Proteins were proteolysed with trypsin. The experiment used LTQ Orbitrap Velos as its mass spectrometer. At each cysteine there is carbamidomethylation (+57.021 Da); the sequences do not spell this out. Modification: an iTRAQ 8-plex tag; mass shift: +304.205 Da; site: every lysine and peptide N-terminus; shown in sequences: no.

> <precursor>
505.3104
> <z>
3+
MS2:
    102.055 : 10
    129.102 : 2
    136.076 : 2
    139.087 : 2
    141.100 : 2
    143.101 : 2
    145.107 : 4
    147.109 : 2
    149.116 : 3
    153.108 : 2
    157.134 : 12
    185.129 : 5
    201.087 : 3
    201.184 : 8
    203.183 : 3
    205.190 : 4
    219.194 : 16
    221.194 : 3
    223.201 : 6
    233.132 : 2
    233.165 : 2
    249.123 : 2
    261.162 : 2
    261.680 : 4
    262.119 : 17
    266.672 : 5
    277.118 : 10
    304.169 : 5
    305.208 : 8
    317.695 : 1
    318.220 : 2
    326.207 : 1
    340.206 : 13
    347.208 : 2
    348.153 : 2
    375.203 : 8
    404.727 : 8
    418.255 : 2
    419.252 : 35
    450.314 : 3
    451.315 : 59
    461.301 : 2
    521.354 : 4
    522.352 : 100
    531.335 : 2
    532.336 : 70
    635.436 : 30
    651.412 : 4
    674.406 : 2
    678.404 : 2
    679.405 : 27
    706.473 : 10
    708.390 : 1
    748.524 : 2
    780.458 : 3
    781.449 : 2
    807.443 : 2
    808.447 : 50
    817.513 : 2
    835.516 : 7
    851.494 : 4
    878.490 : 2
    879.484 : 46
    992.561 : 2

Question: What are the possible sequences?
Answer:
- NLFEAIAK, 99%

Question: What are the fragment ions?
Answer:
102.055,immonium E
157.134,int AI-28
185.129,int AI
201.087,int EA
249.123,int FE-28
261.680,y2^2
277.118,int FE
318.220,y3^2
348.153,int FEA
419.252,b1
451.315,y1
522.352,y2
532.336,b2
635.436,y3
651.412,a3
679.405,b3
706.473,y4
808.447,b4
835.516,y5
879.484,b5
992.561,b6

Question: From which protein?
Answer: phosphoribosylformylglycinamidine synthase (PHATRDRAFT_17772, B7FQE5), residues 577 to 584.

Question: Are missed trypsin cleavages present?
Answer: Zero.